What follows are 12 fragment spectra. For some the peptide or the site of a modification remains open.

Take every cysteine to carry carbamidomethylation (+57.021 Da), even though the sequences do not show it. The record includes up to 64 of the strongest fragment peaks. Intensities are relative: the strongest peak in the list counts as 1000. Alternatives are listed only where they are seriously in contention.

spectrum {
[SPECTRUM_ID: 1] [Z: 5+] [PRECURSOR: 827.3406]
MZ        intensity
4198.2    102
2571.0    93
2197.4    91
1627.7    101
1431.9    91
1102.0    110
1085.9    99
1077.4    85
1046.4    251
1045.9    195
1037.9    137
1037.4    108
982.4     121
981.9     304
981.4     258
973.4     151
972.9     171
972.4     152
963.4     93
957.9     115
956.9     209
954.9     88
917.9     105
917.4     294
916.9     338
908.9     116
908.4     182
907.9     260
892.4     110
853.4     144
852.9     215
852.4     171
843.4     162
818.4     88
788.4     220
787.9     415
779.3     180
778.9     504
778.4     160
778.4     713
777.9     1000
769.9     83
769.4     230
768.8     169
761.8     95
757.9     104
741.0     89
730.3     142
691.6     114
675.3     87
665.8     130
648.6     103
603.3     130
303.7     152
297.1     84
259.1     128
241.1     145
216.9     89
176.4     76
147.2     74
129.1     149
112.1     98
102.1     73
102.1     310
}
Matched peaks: no ion series assigned
Leading candidate: none found
Neutral mass: 4131.667 Da

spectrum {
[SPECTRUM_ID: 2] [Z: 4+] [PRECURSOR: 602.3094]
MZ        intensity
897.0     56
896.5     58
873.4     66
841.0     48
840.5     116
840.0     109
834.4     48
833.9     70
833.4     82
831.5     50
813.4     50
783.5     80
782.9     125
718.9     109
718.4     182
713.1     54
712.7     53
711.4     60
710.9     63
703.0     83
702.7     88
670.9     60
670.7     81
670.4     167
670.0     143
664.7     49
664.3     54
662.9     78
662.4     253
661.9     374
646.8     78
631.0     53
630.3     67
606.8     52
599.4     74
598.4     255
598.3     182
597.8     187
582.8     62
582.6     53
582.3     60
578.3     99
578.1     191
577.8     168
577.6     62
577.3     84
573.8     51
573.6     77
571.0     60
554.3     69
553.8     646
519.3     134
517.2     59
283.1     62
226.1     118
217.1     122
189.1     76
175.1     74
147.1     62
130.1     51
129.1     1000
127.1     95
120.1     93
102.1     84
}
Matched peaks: no ion series assigned
Leading candidate: no peptide assigned
Neutral mass: 2405.208 Da

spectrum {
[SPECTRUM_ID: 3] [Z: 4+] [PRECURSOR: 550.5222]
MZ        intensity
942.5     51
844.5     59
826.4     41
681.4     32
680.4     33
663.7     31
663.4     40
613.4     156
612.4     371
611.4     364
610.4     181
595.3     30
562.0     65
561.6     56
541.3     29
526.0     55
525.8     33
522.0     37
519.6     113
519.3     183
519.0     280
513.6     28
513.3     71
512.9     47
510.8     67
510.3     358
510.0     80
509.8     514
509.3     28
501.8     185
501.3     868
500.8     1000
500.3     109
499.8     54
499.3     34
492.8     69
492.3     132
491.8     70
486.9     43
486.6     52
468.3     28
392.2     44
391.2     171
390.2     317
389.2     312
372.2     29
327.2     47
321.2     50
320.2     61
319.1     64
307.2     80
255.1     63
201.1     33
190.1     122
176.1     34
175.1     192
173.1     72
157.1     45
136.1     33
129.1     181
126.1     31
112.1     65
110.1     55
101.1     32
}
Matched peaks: no ion series assigned
Leading candidate: no reliable match
Neutral mass: 2198.060 Da

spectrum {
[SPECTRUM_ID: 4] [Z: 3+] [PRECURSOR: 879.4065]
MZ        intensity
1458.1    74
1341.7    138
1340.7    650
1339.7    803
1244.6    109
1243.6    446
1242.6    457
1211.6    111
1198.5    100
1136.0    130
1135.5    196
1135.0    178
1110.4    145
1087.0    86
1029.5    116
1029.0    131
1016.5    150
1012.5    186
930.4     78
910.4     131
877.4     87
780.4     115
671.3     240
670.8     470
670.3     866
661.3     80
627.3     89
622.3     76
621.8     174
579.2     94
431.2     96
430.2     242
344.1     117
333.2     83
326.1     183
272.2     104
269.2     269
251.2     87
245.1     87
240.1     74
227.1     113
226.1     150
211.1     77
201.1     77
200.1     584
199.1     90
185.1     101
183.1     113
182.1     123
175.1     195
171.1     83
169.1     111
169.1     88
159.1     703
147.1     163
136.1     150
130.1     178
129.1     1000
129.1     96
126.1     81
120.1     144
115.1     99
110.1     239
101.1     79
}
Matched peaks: no ion series assigned
Leading candidate: unassigned
Neutral mass: 2635.198 Da

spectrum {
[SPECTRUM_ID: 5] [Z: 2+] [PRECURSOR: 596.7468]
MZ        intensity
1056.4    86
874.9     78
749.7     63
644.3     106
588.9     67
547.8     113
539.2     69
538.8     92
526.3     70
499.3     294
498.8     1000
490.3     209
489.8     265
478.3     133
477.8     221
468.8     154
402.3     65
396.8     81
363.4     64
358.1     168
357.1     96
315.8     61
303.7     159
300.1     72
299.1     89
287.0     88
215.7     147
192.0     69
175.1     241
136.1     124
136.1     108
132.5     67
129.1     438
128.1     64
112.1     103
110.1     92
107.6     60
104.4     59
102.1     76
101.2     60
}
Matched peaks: 175.1 [y1]; 299.1 [y5^2 or b5^2]; 396.8 [y7-18^2]; 499.3 [y5-98]; 526.3 [y4]; 539.2 [b4]; 547.8 [precursor-98^2]
Leading candidate: S[Phospho]SKRGASPS[Phospho]R
Chance of being right: 30%
Runners-up: SS[Phospho]KRGASPS[Phospho]R - 25%; S[Phospho]SKRGAS[Phospho]PSR - 15%; SSKRGAS[Phospho]PS[Phospho]R - 15%
These differ only in where the modification sits.
Organism: Homo sapiens
Neutral mass: 1191.479 Da

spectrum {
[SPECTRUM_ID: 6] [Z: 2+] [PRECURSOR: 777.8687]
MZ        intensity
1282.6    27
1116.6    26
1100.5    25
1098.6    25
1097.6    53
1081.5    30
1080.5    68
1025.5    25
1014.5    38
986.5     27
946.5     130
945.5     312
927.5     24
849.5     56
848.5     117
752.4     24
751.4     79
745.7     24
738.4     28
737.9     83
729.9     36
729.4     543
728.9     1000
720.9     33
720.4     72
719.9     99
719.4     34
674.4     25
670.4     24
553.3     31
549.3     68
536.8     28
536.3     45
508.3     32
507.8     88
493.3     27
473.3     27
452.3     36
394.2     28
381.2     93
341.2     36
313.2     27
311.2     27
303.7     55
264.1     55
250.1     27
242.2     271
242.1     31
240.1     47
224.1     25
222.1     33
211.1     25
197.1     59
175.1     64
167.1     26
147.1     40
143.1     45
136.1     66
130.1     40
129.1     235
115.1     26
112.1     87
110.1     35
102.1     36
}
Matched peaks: no ion series assigned
Leading candidate: not identified
Neutral mass: 1553.723 Da

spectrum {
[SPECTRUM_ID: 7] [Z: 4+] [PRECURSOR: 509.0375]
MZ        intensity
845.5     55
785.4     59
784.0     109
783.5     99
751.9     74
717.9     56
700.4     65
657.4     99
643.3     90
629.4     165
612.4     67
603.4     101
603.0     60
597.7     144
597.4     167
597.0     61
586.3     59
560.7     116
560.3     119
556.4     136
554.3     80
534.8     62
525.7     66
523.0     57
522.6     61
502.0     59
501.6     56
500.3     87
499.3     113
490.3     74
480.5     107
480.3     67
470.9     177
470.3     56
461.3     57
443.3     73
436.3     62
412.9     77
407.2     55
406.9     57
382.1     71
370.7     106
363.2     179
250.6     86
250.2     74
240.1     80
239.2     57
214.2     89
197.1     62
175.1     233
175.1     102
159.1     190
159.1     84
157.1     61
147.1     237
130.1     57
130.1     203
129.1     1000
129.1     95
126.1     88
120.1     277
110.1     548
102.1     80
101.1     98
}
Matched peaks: no ion series assigned
Leading candidate: unknown
Neutral mass: 2032.121 Da

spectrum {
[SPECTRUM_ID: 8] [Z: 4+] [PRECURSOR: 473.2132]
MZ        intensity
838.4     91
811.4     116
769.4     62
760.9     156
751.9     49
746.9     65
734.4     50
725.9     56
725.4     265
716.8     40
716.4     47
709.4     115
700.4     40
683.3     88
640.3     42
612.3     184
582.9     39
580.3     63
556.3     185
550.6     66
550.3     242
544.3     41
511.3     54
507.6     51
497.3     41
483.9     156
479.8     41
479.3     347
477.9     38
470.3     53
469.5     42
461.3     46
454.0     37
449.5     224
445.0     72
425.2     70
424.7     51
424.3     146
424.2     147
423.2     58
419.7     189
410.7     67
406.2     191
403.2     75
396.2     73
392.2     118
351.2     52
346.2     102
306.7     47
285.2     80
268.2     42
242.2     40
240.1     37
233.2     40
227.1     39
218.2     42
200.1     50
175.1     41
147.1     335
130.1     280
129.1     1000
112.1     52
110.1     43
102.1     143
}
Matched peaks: no ion series assigned
Leading candidate: not identified
Neutral mass: 1888.824 Da

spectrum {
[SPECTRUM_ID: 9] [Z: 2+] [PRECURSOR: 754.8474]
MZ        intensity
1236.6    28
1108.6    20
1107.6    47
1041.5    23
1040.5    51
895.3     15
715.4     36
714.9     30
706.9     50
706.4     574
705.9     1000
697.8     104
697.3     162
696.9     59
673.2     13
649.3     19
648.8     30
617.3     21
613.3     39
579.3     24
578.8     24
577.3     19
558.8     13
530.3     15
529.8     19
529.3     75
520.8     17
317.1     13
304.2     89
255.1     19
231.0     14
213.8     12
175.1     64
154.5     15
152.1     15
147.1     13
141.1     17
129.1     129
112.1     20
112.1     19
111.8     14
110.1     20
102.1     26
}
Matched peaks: 175.1 [y1]; 255.1 [b3-98]; 304.2 [y2]; 529.3 [y9^2]; 577.3 [y5]; 578.8 [y10^2]; 613.3 [y11-98^2]; 648.8 [y12-98^2]; 697.8 [y12^2]; 705.9 [precursor-98^2]; 715.4 [y6-18]; 1040.5 [y9-17]; 1041.5 [y9-17+i]; 1107.6 [b11-98]; 1108.6 [b11-98+i]; 1236.6 [b12-98]
Leading candidate: NAS[Phospho]VPNLRGSEER
Chance of being right: 99%
Calculated monoisotopic mass: 1507.6780 Da
Organism: Homo sapiens
Neutral mass: 1507.680 Da

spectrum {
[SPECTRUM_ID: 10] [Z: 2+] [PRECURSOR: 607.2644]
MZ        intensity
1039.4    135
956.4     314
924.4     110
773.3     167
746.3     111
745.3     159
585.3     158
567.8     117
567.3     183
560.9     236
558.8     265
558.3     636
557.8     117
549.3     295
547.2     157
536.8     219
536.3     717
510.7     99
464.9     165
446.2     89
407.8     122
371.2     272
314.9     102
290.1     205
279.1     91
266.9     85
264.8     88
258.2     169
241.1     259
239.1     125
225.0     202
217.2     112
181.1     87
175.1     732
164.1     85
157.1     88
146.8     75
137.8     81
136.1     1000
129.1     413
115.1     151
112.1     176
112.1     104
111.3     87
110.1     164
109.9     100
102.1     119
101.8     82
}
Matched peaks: 115.1 [a2]; 157.1 [y1-18]; 175.1 [y1]; 290.1 [y2]; 446.2 [y3]; 536.3 [y8^2]; 558.3 [precursor-98^2]; 773.3 [y6-98]; 924.4 [b8]; 1039.4 [b9]
Leading candidate: AASLT[Phospho]EDRDR
Chance of being right: 90%
Runners-up: AAS[Phospho]LTEDRDR - 5%
These differ only in where the modification sits.
Calculated monoisotopic mass: 1212.5136 Da
Organism: Homo sapiens
Neutral mass: 1212.514 Da

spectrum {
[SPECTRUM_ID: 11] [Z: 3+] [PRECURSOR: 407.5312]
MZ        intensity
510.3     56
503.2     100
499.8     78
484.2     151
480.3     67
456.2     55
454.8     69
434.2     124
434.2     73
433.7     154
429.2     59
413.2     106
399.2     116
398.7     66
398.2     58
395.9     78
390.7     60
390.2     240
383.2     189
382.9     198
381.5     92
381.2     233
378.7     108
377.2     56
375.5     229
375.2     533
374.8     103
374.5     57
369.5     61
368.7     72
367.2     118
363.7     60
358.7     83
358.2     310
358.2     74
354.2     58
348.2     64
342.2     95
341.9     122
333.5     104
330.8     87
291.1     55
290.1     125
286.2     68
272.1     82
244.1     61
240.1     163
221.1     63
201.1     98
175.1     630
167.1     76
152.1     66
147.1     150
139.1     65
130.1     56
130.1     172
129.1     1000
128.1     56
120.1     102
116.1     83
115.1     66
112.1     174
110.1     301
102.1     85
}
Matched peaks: no ion series assigned
Leading candidate: none found
Neutral mass: 1219.572 Da

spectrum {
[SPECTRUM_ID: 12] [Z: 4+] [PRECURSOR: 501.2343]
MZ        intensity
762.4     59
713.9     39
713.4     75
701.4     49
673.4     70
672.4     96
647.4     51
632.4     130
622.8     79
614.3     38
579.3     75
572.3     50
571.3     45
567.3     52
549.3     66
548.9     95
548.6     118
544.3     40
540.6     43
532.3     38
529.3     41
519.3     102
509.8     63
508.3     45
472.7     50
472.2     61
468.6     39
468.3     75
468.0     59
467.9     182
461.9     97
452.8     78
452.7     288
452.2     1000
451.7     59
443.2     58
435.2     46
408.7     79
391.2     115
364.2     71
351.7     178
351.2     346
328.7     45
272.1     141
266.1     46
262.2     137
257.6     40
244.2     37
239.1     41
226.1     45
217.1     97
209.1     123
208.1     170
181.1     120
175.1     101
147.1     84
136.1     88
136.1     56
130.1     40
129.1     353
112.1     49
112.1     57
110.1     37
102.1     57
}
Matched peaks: no ion series assigned
Leading candidate: none found
Neutral mass: 2000.908 Da

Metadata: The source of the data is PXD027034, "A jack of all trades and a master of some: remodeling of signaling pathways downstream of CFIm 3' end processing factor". Source species: Homo sapiens. Instrument | Q Exactive HF. Fragment tolerance: 0.5 m/z.